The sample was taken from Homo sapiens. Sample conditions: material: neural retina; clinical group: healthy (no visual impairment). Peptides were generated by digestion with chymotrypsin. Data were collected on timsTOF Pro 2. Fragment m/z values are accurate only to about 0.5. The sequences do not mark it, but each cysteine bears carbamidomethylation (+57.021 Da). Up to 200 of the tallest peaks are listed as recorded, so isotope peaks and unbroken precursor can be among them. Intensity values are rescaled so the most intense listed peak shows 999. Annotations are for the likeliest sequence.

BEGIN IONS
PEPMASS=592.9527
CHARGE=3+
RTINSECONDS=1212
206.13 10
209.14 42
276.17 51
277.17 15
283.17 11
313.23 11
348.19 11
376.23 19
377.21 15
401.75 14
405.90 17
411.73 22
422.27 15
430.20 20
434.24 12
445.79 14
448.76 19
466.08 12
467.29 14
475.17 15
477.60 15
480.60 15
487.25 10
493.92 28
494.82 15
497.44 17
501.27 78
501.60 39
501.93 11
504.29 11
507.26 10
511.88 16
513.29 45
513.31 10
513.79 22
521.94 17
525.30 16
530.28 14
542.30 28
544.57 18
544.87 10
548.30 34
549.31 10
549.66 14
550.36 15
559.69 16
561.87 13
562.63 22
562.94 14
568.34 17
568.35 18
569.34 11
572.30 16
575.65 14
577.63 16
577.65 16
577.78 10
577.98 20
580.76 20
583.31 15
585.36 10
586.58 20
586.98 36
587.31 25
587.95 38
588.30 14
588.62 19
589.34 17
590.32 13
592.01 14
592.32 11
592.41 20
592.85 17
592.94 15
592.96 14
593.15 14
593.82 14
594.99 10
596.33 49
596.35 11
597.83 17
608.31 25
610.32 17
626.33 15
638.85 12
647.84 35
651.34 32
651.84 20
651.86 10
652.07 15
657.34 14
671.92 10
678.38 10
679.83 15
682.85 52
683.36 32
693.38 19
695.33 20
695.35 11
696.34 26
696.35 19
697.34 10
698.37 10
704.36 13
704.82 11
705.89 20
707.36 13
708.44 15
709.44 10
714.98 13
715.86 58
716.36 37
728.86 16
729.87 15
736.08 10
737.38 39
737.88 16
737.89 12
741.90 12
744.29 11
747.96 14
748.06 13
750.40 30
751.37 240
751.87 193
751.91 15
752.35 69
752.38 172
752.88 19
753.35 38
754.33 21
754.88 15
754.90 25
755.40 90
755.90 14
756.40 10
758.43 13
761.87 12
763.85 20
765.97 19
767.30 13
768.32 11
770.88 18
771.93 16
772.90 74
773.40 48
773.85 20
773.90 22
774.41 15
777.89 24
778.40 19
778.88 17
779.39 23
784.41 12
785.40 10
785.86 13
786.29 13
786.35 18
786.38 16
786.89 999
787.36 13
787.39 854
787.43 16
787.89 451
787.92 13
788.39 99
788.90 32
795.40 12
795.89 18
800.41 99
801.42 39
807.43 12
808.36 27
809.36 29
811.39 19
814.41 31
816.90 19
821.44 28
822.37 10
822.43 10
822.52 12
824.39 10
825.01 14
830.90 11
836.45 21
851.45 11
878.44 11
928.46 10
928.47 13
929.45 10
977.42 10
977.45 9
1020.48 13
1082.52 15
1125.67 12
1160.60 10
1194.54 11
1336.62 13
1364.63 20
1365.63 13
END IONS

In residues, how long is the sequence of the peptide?
16 amino acid residues.

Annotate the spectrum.
786.89 (b15++), 751.37 (b14++), 800.41 (y7), 715.86 (b13++), 276.17 (y2), 513.29 (y9++), 209.14 (b2), 801.42 (y7 isotope), 548.30 (b5), 651.34 (b12++), 695.33 (b6), 549.31 (b5 isotope)

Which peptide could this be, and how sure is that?
1. HAPLEM[Oxidation]GPQPRAEAAW: 99%

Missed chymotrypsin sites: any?
1; cleavage was missed after L4.

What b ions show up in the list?
b2, b5, b6, b12, b13, b14 and b15.

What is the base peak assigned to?
The peak at m/z 786.89 comes from b15++, that is, the first 15 residues (HAPLEMGPQPRAEAA), charge 2+.